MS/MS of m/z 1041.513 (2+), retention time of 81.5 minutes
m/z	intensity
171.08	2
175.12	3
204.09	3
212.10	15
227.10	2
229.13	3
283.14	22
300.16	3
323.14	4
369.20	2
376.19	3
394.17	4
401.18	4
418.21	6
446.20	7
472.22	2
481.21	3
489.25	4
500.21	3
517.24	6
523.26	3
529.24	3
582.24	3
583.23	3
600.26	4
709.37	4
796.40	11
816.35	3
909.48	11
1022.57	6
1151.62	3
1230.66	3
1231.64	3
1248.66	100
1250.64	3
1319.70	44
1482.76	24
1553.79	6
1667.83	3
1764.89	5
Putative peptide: TSEPNAYAPEIISSVFNSR (prob. 99%)
Calculated monoisotopic mass: 2081.0065 Da; Bond coverage: 13 of 18; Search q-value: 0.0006; Measured neutral mass: 2081.011 Da; Cleavage: one end was not made by the enzyme; Residues the ladder does not order: T1-E3, P9-E10, S14-V15, N17-S18
Peak assignments: 1248.66 (y11), 1319.70 (y12), 1482.76 (y13), 283.14 (int(PNA)), 212.10 (int(PN)), 909.48 (y8), 796.40 (y7), 446.20 (int(PNAY)), 1022.57 (y9), 517.24 (int(PNAYA)), 1553.79 (y14), 1764.89 (y16), 709.37 (y6), 600.26 (b6), 523.26 (y4), 1231.64 (y11-NH3), 816.35 (b8-H2O), 1667.83 (y15), 583.23 (b6-NH3), 1230.66 (y11-H2O), 175.12 (y1), 376.19 (y3), 227.10 (int(EP)), 171.08 (b2-H2O)

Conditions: Organism of origin: Dreissena polymorpha. The digesting enzyme was trypsin. Measured on Q Exactive HF.